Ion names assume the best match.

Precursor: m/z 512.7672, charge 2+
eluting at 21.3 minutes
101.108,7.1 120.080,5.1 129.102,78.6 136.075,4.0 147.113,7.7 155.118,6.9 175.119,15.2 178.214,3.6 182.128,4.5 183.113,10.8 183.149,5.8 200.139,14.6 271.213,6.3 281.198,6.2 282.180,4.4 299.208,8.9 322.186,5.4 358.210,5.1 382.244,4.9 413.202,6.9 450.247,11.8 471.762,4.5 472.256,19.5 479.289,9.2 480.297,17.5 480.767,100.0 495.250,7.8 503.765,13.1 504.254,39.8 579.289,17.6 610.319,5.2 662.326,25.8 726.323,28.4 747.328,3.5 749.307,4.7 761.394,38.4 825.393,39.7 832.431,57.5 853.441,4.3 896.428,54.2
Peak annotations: 175.119 y1 +R; 322.186 y2 +F; 450.247 y3 +Q; 579.289 y4 +E; 726.323 y5 +M[Oxidation]; 825.393 y6 +V; 413.202 y6++; 896.428 y7 +A; 200.139 b2 +KA; 299.208 b3 +V; 662.326 y5-CH4SO; 761.394 y6-CH4SO; 832.431 y7-CH4SO; 182.128 b2-H2O; 183.113 b2-NH3; 281.198 b3-H2O; 282.180 b3-NH3; 382.244 b4-CH4SO; 101.108 a1; 271.213 a3; 480.767 p-CH4SO++; 503.765 p-H2O++; 504.254 p-NH3++; 120.080 immonium F
Best candidate: KAVM[Oxidation]EQFR
Match probability: 99%
Modifications: oxidation on M4 | Precursor error: +2.6 ppm | Intensity explained: 74% | Backbone bonds with an ion: 7 of 7 | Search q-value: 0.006 | Measured neutral mass: 1023.520 Da | Residues whose order the peaks leave open: none

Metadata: Sample details: run type: standard; material: synthetic tryptic peptide pool. The instrument was Orbitrap Fusion ETD, and the fragmentation method was HCD. The peptides are synthetic standards.